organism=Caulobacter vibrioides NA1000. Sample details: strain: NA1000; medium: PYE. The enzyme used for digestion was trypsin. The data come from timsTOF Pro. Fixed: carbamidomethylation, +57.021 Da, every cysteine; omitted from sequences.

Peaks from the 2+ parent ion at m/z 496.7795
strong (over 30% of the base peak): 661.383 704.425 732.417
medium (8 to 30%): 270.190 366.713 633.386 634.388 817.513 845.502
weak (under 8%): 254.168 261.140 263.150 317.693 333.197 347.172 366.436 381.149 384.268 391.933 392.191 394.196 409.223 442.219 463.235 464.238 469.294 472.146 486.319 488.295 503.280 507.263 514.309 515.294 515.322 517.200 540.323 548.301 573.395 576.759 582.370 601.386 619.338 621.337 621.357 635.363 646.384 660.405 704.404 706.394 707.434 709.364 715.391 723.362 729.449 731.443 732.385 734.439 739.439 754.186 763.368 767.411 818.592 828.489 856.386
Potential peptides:
1) LRPFFALE (strong)
Modified residues: none
Formula: C49H73N11O11
Calculated monoisotopic mass: 991.5491 Da
Error: -4.7 ppm
Precursor neutral mass: 991.544 Da
Peptide ends: one end was not made by the enzyme
Order not shown by the fragments: L1-R2, P3-F4
Peak identities: 261.140 -> y2 | 723.362 -> y6 | 270.190 -> b2 | 514.309 -> b4 | 661.383 -> b5 | 732.417 -> b6 | 366.713 -> b6++ | 845.502 -> b7 | 715.391 -> b6-NH3 | 828.489 -> b7-NH3 | 486.319 -> a4 | 633.386 -> a5 | 704.425 -> a6 | 392.191 -> int(PFF)